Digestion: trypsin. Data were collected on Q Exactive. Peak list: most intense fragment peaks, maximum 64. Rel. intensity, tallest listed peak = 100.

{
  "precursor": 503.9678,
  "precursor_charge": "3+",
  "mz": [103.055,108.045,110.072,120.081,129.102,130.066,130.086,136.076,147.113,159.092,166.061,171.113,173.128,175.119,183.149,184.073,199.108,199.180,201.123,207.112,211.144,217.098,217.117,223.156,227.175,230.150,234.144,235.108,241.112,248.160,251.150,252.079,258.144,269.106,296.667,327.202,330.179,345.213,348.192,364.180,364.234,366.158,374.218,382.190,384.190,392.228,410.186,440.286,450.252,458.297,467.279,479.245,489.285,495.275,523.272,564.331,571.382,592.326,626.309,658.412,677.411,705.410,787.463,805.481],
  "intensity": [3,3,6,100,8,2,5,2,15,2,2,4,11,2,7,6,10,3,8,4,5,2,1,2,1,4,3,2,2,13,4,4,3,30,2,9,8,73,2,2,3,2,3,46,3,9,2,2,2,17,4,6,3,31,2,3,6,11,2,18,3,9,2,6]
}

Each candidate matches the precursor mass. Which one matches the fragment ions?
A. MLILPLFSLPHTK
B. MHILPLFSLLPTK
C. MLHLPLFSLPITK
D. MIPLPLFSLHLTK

B, sequence MHILPLFSLLPTK. A count of matched b and y ions gives 2 for A, 13 for B, 11 for C and 2 for D.

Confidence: 0.99
Fragment annotation: 110.072 imm. H | 120.081 imm. F | 129.102 y1-H2O | 130.086 y1-NH3 | 147.113 y1 | 171.113 int PT-CO | 173.128 int SL-CO | 183.149 int LP-CO | 199.108 int PT | 199.180 int IL-CO | 201.123 int SL | 207.112 int FS-CO | 211.144 int LP | 217.098 int FS-H2O | 223.156 int HI-CO | 227.175 int IL | 230.150 y2-H2O | 235.108 int FS | 241.112 a2 | 248.160 y2 | 251.150 int HI | 269.106 b2 | 296.667 b5++ | 327.202 y3-H2O | 330.179 int LFS-H2O | 345.213 y3 | 348.192 int LFS | 364.180 b3-H2O | 364.234 int HIL | 382.190 b3 | 440.286 y4-H2O | 458.297 y4 | 467.279 a4 | 495.275 b4 | 564.331 a5 | 571.382 y5 | 592.326 b5 | 658.412 y6 | 677.411 a6 | 705.410 b6 | 787.463 y7-H2O | 805.481 y7